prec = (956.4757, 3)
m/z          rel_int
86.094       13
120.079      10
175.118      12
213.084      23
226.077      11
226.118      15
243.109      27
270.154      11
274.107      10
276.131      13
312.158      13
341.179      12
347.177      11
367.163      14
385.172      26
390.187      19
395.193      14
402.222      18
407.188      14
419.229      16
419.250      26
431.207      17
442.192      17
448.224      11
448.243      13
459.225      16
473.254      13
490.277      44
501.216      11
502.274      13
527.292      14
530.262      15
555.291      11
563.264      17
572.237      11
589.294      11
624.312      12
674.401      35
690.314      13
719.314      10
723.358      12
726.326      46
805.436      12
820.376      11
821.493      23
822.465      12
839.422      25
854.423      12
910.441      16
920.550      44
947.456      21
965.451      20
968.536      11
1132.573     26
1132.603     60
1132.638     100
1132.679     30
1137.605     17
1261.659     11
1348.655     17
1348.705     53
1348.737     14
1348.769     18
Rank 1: NQFQAFTQPATDGLSEPDVFAIAPFR (prob. 90%)
PTMs: none | Formula: C131H191N33O40 | Precursor mass error: +4.4 ppm | Intensity explained: 32% | Bonds covered: 8 of 25 | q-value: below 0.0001 | Source protein: Uncharacterized protein FLJ45252 (Q6ZSR9) | Species: Homo sapiens | Measured neutral mass: 2866.405 Da | Residues the ladder does not order: N1-Q2, F3-Q8, P9-L14, P17-F20, A21-I22, A23-F25
Assignments:
- 120.079: imm(F)
- 175.118: y1
- 243.109: b2
- 312.158: internal-PDV
- 385.172: internal-PATD
- 442.192: internal-PATDG
- 459.225: internal-PDVF
- 473.254: y4-NH3
- 490.277: y4
- 501.216: b4-NH3
- 530.262: internal-PDVFA
- 674.401: y6
- 719.314: b6-NH3
- 965.451: b8
- 1132.603: y10
- 1261.659: y11
- 1348.705: y12

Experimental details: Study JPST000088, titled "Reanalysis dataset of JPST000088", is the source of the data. Origin (species): Homo sapiens. The peptides come from proteins digested with trypsin. Spectra were acquired on TripleTOF 5600.